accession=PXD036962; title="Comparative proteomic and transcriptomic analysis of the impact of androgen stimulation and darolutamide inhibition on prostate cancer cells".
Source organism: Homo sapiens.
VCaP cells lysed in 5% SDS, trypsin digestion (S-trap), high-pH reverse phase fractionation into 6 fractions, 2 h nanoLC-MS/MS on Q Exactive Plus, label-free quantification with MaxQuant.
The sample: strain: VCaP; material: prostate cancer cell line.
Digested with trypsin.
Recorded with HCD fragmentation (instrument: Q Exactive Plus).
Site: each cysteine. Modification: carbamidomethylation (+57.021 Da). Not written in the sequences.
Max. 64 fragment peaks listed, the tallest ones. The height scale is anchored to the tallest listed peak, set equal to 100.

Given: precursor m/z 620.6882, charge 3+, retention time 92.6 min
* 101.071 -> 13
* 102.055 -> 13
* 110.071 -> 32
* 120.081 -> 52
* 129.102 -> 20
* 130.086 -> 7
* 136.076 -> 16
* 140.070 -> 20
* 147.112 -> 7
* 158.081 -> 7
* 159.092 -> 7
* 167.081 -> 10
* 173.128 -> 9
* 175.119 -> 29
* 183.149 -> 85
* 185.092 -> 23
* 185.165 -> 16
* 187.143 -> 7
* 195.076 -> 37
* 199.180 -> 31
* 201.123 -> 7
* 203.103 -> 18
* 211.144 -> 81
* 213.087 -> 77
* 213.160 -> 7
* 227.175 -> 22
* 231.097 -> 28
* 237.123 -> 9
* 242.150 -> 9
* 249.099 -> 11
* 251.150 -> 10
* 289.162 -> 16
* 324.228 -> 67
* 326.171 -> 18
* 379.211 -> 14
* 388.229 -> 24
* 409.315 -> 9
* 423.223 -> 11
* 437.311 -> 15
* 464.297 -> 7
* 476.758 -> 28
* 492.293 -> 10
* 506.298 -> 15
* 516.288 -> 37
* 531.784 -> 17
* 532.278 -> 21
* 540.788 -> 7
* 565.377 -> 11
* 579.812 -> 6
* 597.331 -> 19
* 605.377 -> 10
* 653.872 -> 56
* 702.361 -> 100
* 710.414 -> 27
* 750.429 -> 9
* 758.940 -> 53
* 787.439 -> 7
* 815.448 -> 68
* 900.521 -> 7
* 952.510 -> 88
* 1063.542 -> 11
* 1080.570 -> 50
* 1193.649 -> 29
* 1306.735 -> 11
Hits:
1. ETLPLLLQHLWQVNR (0.99)
Chemical formula: C86H138N24O22
Error: +0.5 ppm
Explained intensity: 79%
Backbone bonds with an ion: 13 of 14
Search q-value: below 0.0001
Neutral mass: 1859.043 Da
Residues whose order the peaks leave open: E1-T2
What each peak is:
y1 +R: 175.119
y2 +N: 289.162
y3 +V: 388.229
y4 +Q: 516.288
y5 +W: 702.361
y6 +L: 815.448
y7 +H: 952.510
y7(2+): 476.758
y8 +Q: 1080.570
y8(2+): 540.788
y9 +L: 1193.649
y9(2+): 597.331
y10 +L: 1306.735
y10(2+): 653.872
y11(2+) +L: 710.414
y12(2+) +P: 758.940
y12(3+): 506.298
b2 +ET: 231.097
y8-NH3: 1063.542
y8-NH3(2+): 532.278
y12-NH3(2+): 750.429
b2-H2O: 213.087
b3-H2O: 326.171
b4-H2O: 423.223
a1: 102.055
a2: 203.103
int LP-CO: 183.149
int LL-CO: 199.180
int LP: 211.144
int LL: 227.175
int LQ: 242.150
int HL: 251.150
int LPL: 324.228
int LQH: 379.211
int LPLL: 437.311
int LLQH: 492.293
Q immonium: 101.071
H immonium: 110.071
W immonium: 159.092